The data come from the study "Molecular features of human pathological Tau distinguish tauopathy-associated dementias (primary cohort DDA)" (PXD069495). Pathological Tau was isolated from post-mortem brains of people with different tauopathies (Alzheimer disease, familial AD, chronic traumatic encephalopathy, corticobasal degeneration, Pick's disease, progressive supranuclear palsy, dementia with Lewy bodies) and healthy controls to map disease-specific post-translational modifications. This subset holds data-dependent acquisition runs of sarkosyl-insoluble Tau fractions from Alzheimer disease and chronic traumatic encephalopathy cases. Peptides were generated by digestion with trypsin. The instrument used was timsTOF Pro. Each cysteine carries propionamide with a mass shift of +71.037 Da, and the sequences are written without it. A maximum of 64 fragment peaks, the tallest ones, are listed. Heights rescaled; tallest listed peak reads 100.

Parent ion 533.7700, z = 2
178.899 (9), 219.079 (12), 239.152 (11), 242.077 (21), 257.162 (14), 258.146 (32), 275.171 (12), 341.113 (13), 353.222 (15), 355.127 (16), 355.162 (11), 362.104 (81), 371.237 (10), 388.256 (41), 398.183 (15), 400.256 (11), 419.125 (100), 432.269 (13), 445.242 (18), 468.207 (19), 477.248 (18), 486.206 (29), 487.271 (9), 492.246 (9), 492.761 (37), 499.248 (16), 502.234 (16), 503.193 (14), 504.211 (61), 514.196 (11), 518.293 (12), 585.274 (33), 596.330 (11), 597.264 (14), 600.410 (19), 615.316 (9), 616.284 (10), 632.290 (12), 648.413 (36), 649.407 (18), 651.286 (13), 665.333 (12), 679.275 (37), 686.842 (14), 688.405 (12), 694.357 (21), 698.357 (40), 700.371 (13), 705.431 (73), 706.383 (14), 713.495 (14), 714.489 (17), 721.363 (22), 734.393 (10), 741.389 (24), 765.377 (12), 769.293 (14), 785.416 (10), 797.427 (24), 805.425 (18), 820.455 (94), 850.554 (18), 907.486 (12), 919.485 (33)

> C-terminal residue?
K (lysine).

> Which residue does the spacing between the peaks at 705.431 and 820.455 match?
The match is aspartate (D): gap 115.024, residue mass 115.027.

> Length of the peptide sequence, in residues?
Number of residues: 9.

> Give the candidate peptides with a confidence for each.
[Formyl]-MSDGLFLQK
Reliability: 0.90

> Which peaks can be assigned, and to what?
* 419.125 = b4
* 820.455 = y7
* 362.104 = b3
* 705.431 = y6
* 388.256 = y3
* 679.275 = b6
* 648.413 = y5
* 258.146 = y2-NH3
* 445.242 = y8-H2O++
* 353.222 = y6++
* 257.162 = y2-H2O
* 651.286 = a6
* 219.079 = a2
* 907.486 = y8
* 275.171 = y2
* 688.405 = y6-NH3
* 518.293 = y4-NH3
* 514.196 = b5-H2O